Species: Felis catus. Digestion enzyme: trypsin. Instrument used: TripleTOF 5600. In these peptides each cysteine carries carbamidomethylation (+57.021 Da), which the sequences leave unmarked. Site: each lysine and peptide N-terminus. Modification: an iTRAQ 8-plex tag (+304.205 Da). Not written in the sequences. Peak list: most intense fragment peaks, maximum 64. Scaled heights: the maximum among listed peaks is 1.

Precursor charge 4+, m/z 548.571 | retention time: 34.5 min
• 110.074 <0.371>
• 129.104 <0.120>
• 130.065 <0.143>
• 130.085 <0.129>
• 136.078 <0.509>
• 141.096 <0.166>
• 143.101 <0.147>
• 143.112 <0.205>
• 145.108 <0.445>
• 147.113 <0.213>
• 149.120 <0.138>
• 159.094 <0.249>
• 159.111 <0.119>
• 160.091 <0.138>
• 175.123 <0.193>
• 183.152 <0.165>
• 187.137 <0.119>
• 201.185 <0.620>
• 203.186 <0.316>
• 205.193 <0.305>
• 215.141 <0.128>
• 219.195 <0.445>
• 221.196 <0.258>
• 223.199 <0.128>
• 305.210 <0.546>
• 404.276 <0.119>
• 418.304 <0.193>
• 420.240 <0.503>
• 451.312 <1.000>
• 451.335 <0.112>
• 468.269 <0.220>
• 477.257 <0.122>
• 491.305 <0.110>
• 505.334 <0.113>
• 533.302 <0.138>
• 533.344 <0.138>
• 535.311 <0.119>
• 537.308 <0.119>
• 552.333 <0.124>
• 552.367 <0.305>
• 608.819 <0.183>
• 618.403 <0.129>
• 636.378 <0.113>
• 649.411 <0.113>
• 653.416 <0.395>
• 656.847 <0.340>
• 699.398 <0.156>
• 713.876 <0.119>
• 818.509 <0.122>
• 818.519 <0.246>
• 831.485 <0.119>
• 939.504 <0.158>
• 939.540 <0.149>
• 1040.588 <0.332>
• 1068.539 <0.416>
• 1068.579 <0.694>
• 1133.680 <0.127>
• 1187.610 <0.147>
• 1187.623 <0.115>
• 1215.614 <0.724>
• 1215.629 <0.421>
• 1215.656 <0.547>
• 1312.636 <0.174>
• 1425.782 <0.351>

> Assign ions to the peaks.
y1 = 451.312; y2 = 552.367; y3 = 653.416; b1 = 468.269; b5 = 939.504; b6 = 1068.579; b7 = 1215.629; b8++ = 656.847; b9 = 1425.782; y3-NH3 = 636.378; b2-H2O = 537.308; immonium Y = 136.078

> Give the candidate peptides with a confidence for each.
  YSLRDEFPLLTTK: very high, 99%